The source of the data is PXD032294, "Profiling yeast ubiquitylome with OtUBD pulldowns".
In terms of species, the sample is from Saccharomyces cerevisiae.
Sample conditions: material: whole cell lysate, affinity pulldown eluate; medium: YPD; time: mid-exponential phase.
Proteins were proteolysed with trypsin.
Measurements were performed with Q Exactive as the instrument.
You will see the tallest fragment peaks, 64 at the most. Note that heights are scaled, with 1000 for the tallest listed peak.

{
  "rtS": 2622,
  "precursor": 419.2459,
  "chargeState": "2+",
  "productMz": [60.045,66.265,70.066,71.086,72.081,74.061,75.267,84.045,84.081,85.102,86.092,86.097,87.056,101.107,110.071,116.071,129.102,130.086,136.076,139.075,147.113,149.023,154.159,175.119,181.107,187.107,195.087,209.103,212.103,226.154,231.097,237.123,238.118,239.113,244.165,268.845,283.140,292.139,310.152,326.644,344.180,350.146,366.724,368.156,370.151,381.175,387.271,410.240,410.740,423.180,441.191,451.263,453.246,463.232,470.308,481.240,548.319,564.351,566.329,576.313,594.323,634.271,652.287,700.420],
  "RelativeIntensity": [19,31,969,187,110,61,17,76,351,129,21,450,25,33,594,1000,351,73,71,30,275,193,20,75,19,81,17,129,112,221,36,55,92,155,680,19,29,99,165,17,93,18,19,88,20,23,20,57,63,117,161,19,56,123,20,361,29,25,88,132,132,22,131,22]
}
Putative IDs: {"HTELIPK": "99%"}
Modified residues: none; Chemical formula: C38H64N10O11; Calculated mass: 836.4756 Da; Error: +2.0 ppm; Share of listed intensity explained: 62%; Bond coverage: 6 of 6
Annotated peaks: 147.11 y1, 244.17 y2, 700.42 y6, 239.11 b2, 368.16 b3, 481.24 b4, 594.32 b5, 129.10 y1-H2O, 130.09 y1-NH3, 226.15 y2-H2O, 350.15 b3-H2O, 463.23 b4-H2O, 576.31 b5-H2O, 453.25 a4, 566.33 a5, 410.24 p-H2O++, 231.10 int(TE), 344.18 int(TEL), 70.07 imm. P, 74.06 imm. T, 84.05 imm. E-H2O, 84.08 imm. K-NH3, 86.10 imm. L/I, 101.11 imm. K, 110.07 imm. H